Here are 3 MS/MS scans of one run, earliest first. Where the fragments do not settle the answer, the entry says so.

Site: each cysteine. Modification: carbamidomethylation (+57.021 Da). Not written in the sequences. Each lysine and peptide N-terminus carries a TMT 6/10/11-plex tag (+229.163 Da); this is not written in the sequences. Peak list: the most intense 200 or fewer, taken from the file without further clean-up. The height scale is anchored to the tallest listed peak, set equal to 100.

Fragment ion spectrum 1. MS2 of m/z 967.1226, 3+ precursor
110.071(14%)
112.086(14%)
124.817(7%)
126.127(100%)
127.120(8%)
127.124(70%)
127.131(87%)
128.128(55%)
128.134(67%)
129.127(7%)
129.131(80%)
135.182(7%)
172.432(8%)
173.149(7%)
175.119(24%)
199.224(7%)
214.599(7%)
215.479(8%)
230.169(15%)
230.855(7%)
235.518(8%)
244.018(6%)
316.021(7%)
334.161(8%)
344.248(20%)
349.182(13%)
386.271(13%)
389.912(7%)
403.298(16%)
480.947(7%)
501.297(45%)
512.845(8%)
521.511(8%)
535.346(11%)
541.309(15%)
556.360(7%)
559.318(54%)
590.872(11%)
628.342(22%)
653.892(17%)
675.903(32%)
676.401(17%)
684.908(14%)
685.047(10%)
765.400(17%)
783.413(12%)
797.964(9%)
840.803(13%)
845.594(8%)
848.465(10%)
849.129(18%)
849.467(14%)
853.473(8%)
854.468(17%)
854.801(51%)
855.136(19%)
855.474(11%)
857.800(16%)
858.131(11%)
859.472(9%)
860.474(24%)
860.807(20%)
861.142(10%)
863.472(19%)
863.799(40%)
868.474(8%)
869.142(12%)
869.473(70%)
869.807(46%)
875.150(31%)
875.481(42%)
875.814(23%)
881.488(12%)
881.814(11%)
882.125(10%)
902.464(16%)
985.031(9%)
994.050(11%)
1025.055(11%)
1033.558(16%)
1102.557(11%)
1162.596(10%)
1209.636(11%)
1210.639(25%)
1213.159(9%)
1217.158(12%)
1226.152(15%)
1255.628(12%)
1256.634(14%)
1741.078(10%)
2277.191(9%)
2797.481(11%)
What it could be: {"RDKPRS(+79.97)TS(+79.97)PAGQHHS(+79.97)PISSR": "more likely than not, 70%", "RDKPRST(+79.97)S(+79.97)PAGQHHS(+79.97)PISSR": "less likely, 10%", "RDKPRS(+79.97)T(+79.97)SPAGQHHS(+79.97)PISSR": "less likely, 10%"}
Protein match: Zinc finger CCCH domain-containing protein 13 (ZC3H13, Q5T200)
What each peak is (best match):
| m/z | ion |
|---|---|
| 175.119 | y(1) |
| 349.182 | y(3) |
| 559.318 | y(5) |
| 386.271 | b(1) |
| 501.297 | b(2) |
| 556.360 | b(5)++ |
| 541.309 | y(5)-H2O |
| 628.342 | y(6)-H3PO4 |
| 765.400 | y(7)-H3PO4 |
| 902.464 | y(8)-H3PO4 |
| 1255.628 | y(12)-H3PO4 |
| 590.872 | b(6)-H3PO4++ |
| 110.071 | imm(H) |
| 112.086 | imm(R-NH3) |
| 230.169 | whole tag |
| 126.127 | reporter |
| 127.120 | reporter |
| 127.124 | reporter |
| 127.131 | reporter |
| 128.128 | reporter |
| 128.134 | reporter |
| 129.127 | reporter |
| 129.131 | reporter |
| 1256.634 | y(12)-H3PO4 13C |

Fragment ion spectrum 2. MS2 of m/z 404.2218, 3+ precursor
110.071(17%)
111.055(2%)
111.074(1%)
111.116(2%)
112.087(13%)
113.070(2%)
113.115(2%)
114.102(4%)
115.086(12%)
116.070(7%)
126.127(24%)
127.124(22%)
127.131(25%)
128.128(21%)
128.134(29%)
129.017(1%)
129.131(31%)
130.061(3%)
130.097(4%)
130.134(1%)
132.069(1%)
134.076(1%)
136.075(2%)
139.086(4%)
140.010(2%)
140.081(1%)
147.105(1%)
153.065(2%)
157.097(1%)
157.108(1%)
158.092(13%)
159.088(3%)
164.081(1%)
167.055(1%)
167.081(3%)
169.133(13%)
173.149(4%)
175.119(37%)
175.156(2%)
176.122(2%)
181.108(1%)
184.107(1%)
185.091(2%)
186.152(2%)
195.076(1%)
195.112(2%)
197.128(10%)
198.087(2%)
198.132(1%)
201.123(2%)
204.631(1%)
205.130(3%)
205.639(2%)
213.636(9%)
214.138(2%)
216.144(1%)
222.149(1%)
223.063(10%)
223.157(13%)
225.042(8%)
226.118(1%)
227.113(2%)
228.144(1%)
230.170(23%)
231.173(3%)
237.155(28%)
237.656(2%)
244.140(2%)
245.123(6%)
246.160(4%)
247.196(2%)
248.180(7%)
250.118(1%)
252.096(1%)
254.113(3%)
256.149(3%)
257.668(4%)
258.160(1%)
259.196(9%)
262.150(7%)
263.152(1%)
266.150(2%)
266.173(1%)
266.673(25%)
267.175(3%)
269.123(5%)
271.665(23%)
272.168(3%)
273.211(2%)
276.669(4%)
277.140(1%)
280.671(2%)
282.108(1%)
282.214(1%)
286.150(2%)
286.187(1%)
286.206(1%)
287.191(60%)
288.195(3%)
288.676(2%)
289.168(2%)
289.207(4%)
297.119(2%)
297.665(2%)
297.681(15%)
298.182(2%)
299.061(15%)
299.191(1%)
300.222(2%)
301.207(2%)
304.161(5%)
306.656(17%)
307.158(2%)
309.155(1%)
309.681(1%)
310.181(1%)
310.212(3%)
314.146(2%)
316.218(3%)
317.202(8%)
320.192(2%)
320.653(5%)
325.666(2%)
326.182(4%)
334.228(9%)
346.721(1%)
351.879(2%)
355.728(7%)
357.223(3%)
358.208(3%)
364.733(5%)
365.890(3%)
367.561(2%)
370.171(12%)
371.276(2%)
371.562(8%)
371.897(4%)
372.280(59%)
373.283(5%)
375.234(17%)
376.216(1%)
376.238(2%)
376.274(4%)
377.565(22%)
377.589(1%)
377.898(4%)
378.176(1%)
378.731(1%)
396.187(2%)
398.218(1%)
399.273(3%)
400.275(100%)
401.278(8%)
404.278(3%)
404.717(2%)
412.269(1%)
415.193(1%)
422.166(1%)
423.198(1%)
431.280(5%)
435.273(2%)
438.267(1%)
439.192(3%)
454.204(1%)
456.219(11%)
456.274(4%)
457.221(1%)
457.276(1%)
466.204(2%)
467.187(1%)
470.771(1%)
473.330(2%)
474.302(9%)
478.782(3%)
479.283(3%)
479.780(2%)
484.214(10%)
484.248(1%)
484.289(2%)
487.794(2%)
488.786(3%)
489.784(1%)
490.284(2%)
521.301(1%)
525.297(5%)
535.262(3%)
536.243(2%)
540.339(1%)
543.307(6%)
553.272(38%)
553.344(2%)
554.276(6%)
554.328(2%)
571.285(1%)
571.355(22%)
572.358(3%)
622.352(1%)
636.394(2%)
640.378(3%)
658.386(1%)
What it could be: {"SRS(+79.97)PVLSR": "almost certain, 99%"}
Chemical formula: C45[13C]4H89N15[15N]O17P | Mass error: +0.2 ppm | Protein match: Mitogen-activated protein kinase kinase kinase kinase 4 (MAP4K4, O95819)
What each peak is:
| m/z | ion |
|---|---|
| 175.119 | y(1) |
| 262.150 | y(2) |
| 375.234 | y(3) |
| 474.302 | y(4) |
| 571.355 | y(5) |
| 317.202 | b(1) |
| 237.155 | b(2)++ |
| 320.653 | b(3)++ |
| 157.108 | y(1)-H2O |
| 158.092 | y(1)-NH3 |
| 244.140 | y(2)-H2O |
| 245.123 | y(2)-NH3 |
| 357.223 | y(3)-H2O |
| 358.208 | y(3)-NH3 |
| 553.344 | y(5)-H2O |
| 554.328 | y(5)-NH3 |
| 640.378 | y(6)-H3PO4 |
| 456.274 | b(2)-NH3 |
| 271.665 | b(3)-H3PO4++ |
| 320.192 | b(4)-H3PO4++ |
| 289.207 | a(1) |
| 371.562 | precursor-H3PO4+++ |
| 398.218 | precursor-H2O+++ |
| 310.212 | int PVL |
| 112.087 | imm(R-NH3) |
| 230.170 | whole tag |
| 126.127 | reporter |
| 127.124 | reporter |
| 127.131 | reporter |
| 128.128 | reporter |
| 128.134 | reporter |
| 129.131 | reporter |
| 130.134 | reporter |
| 176.122 | y(1) 13C |
| 231.173 | whole tag 13C |
| 237.656 | b(2)++ 13C |
| 263.152 | y(2) 13C |
| 272.168 | b(3)-H3PO4++ 13C |
| 371.897 | precursor-H3PO4+++ 13C |
| 376.238 | y(3) 13C |
| 457.276 | b(2)-NH3 13C |
| 572.358 | y(5) 13C |

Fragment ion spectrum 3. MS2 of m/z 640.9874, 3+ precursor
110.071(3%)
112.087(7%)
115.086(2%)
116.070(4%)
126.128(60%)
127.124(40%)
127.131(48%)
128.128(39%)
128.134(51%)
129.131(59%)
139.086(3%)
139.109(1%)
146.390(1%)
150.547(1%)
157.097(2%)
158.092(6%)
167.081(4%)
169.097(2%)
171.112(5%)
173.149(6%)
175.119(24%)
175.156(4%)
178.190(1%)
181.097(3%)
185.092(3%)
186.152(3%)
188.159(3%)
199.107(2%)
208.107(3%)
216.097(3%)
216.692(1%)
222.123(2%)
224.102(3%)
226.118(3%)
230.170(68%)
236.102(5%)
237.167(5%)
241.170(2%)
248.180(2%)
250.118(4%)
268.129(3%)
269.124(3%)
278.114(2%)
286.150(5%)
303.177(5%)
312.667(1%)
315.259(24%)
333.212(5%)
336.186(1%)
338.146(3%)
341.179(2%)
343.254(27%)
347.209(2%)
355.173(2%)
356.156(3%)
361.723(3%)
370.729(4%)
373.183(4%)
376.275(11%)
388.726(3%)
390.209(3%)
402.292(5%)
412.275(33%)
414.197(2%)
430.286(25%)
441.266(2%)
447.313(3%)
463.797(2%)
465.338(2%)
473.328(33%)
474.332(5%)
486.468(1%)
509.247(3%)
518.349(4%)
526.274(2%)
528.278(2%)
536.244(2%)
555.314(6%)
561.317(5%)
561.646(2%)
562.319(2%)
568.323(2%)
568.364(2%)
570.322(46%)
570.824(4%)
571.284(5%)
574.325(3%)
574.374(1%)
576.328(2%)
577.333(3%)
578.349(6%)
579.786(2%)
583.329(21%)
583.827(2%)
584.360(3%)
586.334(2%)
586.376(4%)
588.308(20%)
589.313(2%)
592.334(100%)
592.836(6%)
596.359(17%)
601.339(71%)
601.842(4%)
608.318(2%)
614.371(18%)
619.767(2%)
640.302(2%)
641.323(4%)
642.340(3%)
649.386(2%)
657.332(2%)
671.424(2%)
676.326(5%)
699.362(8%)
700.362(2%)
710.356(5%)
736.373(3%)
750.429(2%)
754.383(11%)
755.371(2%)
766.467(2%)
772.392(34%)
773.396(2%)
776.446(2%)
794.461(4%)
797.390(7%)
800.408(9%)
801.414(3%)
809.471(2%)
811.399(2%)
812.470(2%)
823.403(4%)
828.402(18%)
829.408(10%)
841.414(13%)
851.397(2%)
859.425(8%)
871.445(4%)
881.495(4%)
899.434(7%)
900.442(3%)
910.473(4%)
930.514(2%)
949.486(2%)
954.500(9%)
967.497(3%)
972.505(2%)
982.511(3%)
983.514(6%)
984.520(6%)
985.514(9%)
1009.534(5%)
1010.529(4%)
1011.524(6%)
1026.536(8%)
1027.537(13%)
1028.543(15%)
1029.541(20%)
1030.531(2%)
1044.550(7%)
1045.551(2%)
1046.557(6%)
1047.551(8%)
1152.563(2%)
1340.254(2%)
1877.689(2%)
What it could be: {"PNNSGEAPSS(+79.97)PTPK": "about even, 55%"}
What each peak is:
| m/z | ion |
|---|---|
| 376.275 | y(1) |
| 473.328 | y(2) |
| 237.167 | y(2)++ |
| 574.374 | y(3) |
| 671.424 | y(4) |
| 441.266 | b(2) |
| 555.314 | b(3) |
| 699.362 | b(5) |
| 828.402 | b(6) |
| 899.434 | b(7) |
| 370.729 | y(5)-H3PO4++ |
| 800.408 | a(6) |
| 871.445 | a(7) |
| 608.318 | precursor-H3PO4+++ |
| 230.170 | whole tag |
| 126.128 | reporter |
| 127.124 | reporter |
| 127.131 | reporter |
| 128.128 | reporter |
| 128.134 | reporter |
| 129.131 | reporter |
| 474.332 | y(2) 13C |
| 700.362 | b(5) 13C |
| 801.414 | a(6) 13C |
| 829.408 | b(6) 13C |
| 900.442 | b(7) 13C |

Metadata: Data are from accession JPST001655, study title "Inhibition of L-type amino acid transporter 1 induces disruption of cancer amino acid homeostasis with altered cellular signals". Organism(s): Homo sapiens. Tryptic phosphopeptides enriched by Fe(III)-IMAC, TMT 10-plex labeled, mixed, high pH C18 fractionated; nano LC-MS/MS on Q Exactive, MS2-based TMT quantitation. Sample details: material: biliary tract cancer cells; strain: KKU-100; time: 15 min; extract: Fe(III)-IMAC phosphopeptide enrichment. Protein cleavage by trypsin. These spectra were measured on Q Exactive.